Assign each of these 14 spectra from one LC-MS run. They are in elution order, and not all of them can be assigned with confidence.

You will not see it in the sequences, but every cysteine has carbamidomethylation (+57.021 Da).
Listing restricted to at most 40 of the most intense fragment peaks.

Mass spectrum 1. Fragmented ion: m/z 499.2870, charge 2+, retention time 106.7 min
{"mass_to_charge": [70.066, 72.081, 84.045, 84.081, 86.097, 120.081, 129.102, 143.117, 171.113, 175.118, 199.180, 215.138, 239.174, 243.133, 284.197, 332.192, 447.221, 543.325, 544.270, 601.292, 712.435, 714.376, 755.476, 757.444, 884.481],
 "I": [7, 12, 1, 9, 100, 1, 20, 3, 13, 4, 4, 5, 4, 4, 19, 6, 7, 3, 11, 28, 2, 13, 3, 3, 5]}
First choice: IGLLGPN[Deamidated]GAGK [98%]
Mods: deamidation on N7; Cleavages seen: 7 of 10; Order taken from the database: G8-K11
Fragment annotation: y_4 (332.192); y_5 (447.221); y_6 (544.270); y_7 (601.292); y_8 (714.376); y_10 (884.481); b_2 (171.113); b_3 (284.197); y_1-H2O (129.102); a_2 (143.117); Imm-P (70.066); Imm-K-NH3 (84.081); Imm-L/I (86.097)

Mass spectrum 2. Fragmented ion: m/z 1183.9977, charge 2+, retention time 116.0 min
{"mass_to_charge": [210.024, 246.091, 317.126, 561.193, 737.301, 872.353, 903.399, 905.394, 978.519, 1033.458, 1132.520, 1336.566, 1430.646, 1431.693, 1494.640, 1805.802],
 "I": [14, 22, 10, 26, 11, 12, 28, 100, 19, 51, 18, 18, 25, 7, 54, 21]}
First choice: MNAEDPDVGTGM[Oxidation]VGAPACGDVMR selected as M+1 [90%]
Mods: oxidation on M12; Cleavages seen: 9 of 22; Order taken from the database: M1-N2, E4-D5, P6-V8, G9-T10, G11-M12, G14-A15, P16-A17, C18-R23
Fragment annotation: y_6 (737.301); y_8 (905.394); y_10 (1033.458); y_11 (1132.520); y_13 (1336.566); y_15 (1494.640); y_18 (1805.802); y_18²⁺ (903.399); b_2 (246.091); b_3 (317.126); b_5 (561.193); b_8 (872.353); y_15-CH4SO (1430.646)

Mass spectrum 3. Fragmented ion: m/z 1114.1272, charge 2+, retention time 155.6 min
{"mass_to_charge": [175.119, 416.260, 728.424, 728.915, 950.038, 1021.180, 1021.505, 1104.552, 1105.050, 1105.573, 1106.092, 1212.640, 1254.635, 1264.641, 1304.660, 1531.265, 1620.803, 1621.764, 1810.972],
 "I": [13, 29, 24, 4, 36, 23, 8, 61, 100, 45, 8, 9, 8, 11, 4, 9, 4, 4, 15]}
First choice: VIDSLKDGRLDIVVATDVAAR selected as M+1 [90%]
Mods: none; Cleavages seen: 5 of 20; Order taken from the database: V1-D3, S4-D7, G8-D11, I12-D17, V18-A20
Fragment annotation: y_1 (175.119); y_4 (416.260); y_14²⁺ (728.424); y_18²⁺ (950.038); b_11 (1212.640); b_17 (1810.972)

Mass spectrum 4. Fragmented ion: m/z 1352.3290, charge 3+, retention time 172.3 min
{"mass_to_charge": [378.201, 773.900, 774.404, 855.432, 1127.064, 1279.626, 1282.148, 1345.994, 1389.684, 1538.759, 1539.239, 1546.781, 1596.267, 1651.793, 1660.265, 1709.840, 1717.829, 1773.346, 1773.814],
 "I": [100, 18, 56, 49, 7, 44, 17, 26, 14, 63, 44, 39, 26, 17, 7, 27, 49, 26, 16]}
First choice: TYLLQDQDGQITDAHSISAGLDYPGIGPEHAYLHEVK selected as M+3 [40%]; TYLLQDQDGQ[Deamidated]ITDAHSISAGLDYPGIGPEHAYLHEVK selected as M+2 [15%]
Deamidation and a 13C precursor both add about 1 Da.
Fragment annotation (first sequence): y_11 (1279.626); y_14 (1546.781); y_14²⁺ (773.900); y_15 (1709.840); y_15²⁺ (855.432); b_3 (378.201); y_14²⁺ 13C (774.404)

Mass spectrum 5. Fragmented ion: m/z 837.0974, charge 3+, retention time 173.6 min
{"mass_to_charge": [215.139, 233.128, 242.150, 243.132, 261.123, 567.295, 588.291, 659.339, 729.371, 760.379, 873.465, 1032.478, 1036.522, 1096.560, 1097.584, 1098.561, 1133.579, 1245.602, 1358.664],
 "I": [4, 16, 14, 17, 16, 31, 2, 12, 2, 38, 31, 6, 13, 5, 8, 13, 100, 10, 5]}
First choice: IELSSSQSTDVNLPYITADATGPK selected as M+2 [85%]
Mods: none; Cleavages seen: 7 of 23; Order taken from the database: I1-E2, L3-L13, D19-K24
Fragment annotation: y_6 (588.291); y_7 (659.339); y_8 (760.379); y_9 (873.465); y_10 (1036.522); y_11 (1133.579); y_11²⁺ (567.295); b_2 (243.132); a_2 (215.139); internal PY-CO (233.128); internal PY (261.123)

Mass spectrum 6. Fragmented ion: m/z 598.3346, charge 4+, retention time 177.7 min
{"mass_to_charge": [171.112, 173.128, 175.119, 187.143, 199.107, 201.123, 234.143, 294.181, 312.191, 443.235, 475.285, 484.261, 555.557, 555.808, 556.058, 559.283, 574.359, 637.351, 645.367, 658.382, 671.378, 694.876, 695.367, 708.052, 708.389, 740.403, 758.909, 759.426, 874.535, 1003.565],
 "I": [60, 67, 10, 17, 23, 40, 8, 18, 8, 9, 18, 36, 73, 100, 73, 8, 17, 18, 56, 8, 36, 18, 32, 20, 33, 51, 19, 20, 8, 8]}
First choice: GIPTLMLFKN[Deamidated]GNVEATKVGALSK selected as M+1 [85%]
Mods: deamidation on N10; Cleavages seen: 10 of 22; Order taken from the database: G1-I2, T4-F8, G11-V13, A15-K17, G19-L21, S22-K23
Fragment annotation: y_2 (234.143); y_5 (475.285); y_6 (574.359); y_9 (874.535); y_10 (1003.565); y_13²⁺ (637.351); y_14²⁺ (694.876); y_15²⁺ (758.909); y_20³⁺ (708.052); y_21³⁺ (740.403); y_21⁴⁺ (555.557); b_2 (171.112); y_4-NH3²⁺ (201.123); internal IPT-H2O (294.181); internal IPT (312.191); y_21⁴⁺ 13C (555.808); y_21⁴⁺ 13C2 (556.058); y_20³⁺ 13C (708.389)

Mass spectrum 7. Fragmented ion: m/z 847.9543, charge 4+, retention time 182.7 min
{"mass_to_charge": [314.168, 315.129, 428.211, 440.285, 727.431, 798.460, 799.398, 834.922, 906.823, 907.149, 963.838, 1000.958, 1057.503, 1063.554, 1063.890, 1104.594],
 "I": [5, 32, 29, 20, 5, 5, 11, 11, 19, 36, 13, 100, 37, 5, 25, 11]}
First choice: VVDALGNPIDGKGPLGNTETDAVEKVAPGVIWR selected as M+1 [55%]
Fragment annotation: y_6 (727.431); y_7 (798.460); y_26³⁺ (907.149); y_31³⁺ (1063.890); b_3 (314.168)

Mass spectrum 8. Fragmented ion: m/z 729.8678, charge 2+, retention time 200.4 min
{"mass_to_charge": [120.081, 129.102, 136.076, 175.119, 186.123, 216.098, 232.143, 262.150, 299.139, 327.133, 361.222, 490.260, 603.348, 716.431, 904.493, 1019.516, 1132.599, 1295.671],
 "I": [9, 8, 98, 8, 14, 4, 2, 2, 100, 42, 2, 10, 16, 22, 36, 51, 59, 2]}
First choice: YYLN[Deamidated]GMLLEVSR [99%]
Mods: deamidation on N4; Cleavages seen: 10 of 11; Order taken from the database: G5-M6
Fragment annotation: y_1 (175.119); y_2 (262.150); y_3 (361.222); y_4 (490.260); y_5 (603.348); y_6 (716.431); y_8 (904.493); y_9 (1019.516); y_10 (1132.599); y_11 (1295.671); b_2 (327.133); a_2 (299.139); Imm-Y (136.076)

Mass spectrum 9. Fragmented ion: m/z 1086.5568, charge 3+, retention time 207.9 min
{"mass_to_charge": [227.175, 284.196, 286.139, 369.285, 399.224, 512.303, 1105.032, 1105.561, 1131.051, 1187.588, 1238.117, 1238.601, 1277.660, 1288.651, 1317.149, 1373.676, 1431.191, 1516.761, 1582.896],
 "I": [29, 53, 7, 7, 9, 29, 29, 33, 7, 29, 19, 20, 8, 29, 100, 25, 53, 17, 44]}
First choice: IIGIDLGTTNSCVSILEN[Deamidated]GNVKVIENAEGAR [50%]; IIGIDLGTTNSCVSILENGN[Deamidated]VKVIENAEGAR [10%]; IIGIDLGTTN[Deamidated]SCVSILENGNVKVIENAEGAR [10%]; IIGIDLGTTNSCVSILENGNVKVIEN[Deamidated]AEGAR [10%]
The doubt is over which residue is modified.
Fragment annotation (first sequence): y_22²⁺ (1187.588); y_23²⁺ (1238.117); y_24²⁺ (1288.651); y_25²⁺ (1317.149); y_26²⁺ (1373.676); y_27²⁺ (1431.191); b_2 (227.175); b_3 (284.196); b_5 (512.303); internal GID (286.139); internal IGID (399.224)

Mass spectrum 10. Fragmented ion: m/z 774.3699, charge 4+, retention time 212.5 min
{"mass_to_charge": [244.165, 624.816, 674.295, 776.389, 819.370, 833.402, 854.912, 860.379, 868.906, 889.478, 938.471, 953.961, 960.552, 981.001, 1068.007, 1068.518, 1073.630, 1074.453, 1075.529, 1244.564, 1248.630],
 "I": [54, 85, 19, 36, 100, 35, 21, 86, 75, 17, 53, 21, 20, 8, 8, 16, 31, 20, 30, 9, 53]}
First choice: SRLLDGIEDHVDDDGVLGLDVWMSHGDK selected as M+1 [90%]
Mods: none; Cleavages seen: 8 of 27; Order taken from the database: S1-G15, M23-K28
Fragment annotation: y_6 (674.295); y_7 (860.379); y_9 (1074.453); y_11 (1244.564); b_15²⁺ (819.370); b_16²⁺ (868.906); b_18²⁺ (953.961); b_20²⁺ (1068.007); b_20²⁺ 13C (1068.518)

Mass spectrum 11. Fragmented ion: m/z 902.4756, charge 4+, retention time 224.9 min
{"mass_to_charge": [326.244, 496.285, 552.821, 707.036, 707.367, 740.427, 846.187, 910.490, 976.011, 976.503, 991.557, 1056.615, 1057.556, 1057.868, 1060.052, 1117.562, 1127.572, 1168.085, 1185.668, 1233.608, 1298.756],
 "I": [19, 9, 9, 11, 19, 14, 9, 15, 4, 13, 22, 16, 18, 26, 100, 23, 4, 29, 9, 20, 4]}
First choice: VILVNSNPATIM[Oxidation]TDPAMADATYIEPIKWQSVAK selected as M+3 [85%]
Mods: oxidation on M12; Cleavages seen: 10 of 32; Order taken from the database: V1-L3, V4-N7, P8-M12, P15-A16, A18-Y22, P25-K33
Fragment annotation: y_9 (1056.615); y_10 (1185.668); y_11 (1298.756); y_16²⁺ (910.490); y_17²⁺ (976.011); y_19²⁺ (1060.052); y_19³⁺ (707.036); y_20²⁺ (1117.562); y_21²⁺ (1168.085); b_3 (326.244); b_7 (740.427); b_10-H2O (991.557); y_19³⁺ 13C (707.367)

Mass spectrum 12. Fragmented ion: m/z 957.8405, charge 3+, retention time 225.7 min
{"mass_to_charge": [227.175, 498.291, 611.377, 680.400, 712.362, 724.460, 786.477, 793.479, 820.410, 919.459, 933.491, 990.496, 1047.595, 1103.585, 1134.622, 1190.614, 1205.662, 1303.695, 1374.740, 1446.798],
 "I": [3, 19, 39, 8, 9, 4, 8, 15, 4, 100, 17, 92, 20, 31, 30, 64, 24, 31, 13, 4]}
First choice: HQGNAQALLTFGNAGALASGGFGTALGVIR selected as M+2 [60%]
Fragment annotation: y_8 (786.477); y_11 (1047.595); y_12 (1134.622); y_13 (1205.662); y_16 (1446.798); b_8 (820.410); b_9 (933.491); b_14²⁺ (712.362); y_6-NH3 (611.377)

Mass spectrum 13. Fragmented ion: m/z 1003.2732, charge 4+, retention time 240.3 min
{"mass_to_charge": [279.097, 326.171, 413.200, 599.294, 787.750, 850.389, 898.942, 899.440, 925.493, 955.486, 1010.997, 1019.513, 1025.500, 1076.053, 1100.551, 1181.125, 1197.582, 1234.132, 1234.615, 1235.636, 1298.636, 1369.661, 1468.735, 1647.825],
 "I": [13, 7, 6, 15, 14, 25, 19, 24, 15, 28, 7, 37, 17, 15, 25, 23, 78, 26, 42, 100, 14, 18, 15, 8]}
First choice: GAGLDVFVHEPLPIDSPLLQLDNVVATPHIGSATEETR selected as M+2 [90%]
Mods: none; Cleavages seen: 12 of 37; Order taken from the database: G1-E10, P11-L12, P13-S16, P17-L18, D22-V24, P28-I30, G31-R38
Fragment annotation: y_8 (850.389); y_11 (1197.582); y_11²⁺ (599.294); y_12 (1298.636); y_13 (1369.661); y_14 (1468.735); y_17²⁺ (898.942); y_18²⁺ (955.486); y_19²⁺ (1019.513); y_20²⁺ (1076.053); y_22²⁺ (1181.125); y_22³⁺ (787.750); b_10 (1025.500); b_12 (1235.636); b_16 (1647.825); y_19-NH3²⁺ (1010.997); internal PID (326.171); internal PIDS (413.200); y_17²⁺ 13C (899.440)

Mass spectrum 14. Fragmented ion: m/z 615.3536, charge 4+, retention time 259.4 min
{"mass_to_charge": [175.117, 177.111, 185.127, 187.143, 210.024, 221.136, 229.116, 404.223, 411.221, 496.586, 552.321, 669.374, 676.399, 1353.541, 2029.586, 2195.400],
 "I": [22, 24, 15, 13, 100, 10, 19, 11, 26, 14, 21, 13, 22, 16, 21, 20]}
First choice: IDVLGLTGAQVHPGMTLPLRITR [30%]; ELDVIVSTGEQVTIALLTMALIK selected as M+1 [5%]
Another sequence also explains some of the peaks.
Fragment annotation (first sequence): y_1 (175.117); b_2 (229.116)

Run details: Species of origin: Pseudomonas putida KT2440. Conditions of this sample: strain: PaW85 (KT2440 isogenic); material: whole cells; genotype: wild type; medium: M9 glucose + casamino acids; time: mid-log phase. Digested with trypsin. The spectra were recorded on LTQ Orbitrap XL.